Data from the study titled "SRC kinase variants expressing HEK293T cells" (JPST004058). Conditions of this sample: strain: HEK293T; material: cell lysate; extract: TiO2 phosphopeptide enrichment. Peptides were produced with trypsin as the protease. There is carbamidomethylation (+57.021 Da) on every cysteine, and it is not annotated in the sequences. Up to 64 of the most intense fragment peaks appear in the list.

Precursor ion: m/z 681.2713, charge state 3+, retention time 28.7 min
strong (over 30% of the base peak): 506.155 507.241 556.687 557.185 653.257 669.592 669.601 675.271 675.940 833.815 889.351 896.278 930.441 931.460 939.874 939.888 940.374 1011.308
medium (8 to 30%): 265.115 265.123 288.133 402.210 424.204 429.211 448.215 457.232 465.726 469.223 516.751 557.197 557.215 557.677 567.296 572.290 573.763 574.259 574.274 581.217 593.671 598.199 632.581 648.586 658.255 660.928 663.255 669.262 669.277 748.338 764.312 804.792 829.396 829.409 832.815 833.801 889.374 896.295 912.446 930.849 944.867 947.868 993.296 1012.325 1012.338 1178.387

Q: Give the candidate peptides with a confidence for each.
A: YTIGHAWTTDY[Phospho]GCSDSK (99%)

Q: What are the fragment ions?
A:
b2	265.115
internal WT	288.133
b8(2+)	465.726
y8(2+)	506.155
b9-18(2+)	507.241
y9(2+)	556.687
y9(2+) 13C	557.185
b5	572.290
b10(2+)	573.763
b10(2+) 13C	574.259
y10-18(2+)	598.199
y6	653.257
p-18(3+)	675.271
b7	829.396
y14(2+)	832.815
y15(2+)	889.351
y7	896.278
b8-18	912.446
b8	930.441
y16-18(2+)	930.849
y16(2+)	939.874
y16(2+) 13C	940.374
y8-18	993.296
y8	1011.308

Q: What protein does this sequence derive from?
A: Prolyl endopeptidase (PREP, P48147), residues 589 to 605.